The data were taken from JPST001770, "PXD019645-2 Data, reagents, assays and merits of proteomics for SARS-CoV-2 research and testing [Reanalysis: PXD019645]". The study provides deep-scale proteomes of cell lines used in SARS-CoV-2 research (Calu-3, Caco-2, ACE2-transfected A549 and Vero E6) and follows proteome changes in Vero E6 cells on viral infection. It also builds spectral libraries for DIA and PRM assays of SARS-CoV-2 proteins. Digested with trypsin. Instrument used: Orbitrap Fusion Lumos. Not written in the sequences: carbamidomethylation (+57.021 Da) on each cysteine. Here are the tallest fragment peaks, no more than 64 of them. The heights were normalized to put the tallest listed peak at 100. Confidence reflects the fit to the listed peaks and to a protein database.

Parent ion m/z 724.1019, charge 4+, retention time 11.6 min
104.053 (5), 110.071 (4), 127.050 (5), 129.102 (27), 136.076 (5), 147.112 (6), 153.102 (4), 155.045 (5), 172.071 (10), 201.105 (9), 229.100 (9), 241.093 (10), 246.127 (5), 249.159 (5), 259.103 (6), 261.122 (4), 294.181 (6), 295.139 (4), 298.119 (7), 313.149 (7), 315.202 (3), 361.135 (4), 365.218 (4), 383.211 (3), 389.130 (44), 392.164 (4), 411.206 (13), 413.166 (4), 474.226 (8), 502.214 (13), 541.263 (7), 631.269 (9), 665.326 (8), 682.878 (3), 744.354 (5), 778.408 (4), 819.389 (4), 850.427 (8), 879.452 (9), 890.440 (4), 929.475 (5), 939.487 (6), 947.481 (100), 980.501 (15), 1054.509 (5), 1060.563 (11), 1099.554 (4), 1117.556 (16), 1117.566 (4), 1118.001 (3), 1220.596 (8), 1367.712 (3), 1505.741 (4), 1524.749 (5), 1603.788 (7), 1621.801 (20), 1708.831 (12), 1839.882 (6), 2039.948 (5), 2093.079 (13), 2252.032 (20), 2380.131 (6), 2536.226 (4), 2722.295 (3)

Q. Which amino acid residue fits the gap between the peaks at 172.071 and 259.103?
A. Observed difference: 87.032. Matching residue: serine (S). Residue mass: 87.032.

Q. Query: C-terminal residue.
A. K (lysine).

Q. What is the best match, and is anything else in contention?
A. GNSVGVKPDAEMSPYMLHTTLGNEAFK
ID confidence: confident
Other contenders: none

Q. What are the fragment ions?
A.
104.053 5 imm. M
110.071 4 imm. H
127.050 5 none
129.102 27 y1-H2O
136.076 5 imm. Y
147.112 6 y1
153.102 4 none
155.045 5 b2-NH3
172.071 10 b2
201.105 9 none
229.100 9 none
241.093 10 b3-H2O
246.127 5 none
249.159 5 none
259.103 6 b3
261.122 4 none
294.181 6 y2
295.139 4 none
298.119 7 none
313.149 7 none
315.202 3 none
361.135 4 none
365.218 4 y3
383.211 3 none
389.130 44 none
392.164 4 internal PYM
411.206 13 none
413.166 4 internal PDAE
474.226 8 none
502.214 13 none
541.263 7 none
631.269 9 none
665.326 8 y6
682.878 3 none
744.354 5 none
778.408 4 y7
819.389 4 none
850.427 8 none
879.452 9 y8
890.440 4 none
929.475 5 none
939.487 6 none
947.481 100 none
980.501 15 y9
1054.509 5 b11
1060.563 11 none
1099.554 4 y10-H2O
1117.556 16 none
1117.566 4 y10
1118.001 3 y20-NH3++
1220.596 8 none
1367.712 3 none
1505.741 4 none
1524.749 5 y13
1603.788 7 y14-H2O
1621.801 20 y14
1708.831 12 y15
1839.882 6 y16
2039.948 5 y18
2093.079 13 none
2252.032 20 y20
2380.131 6 y21
2536.226 4 y23
2722.295 3 y25

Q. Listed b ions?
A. b2, b3 and b11.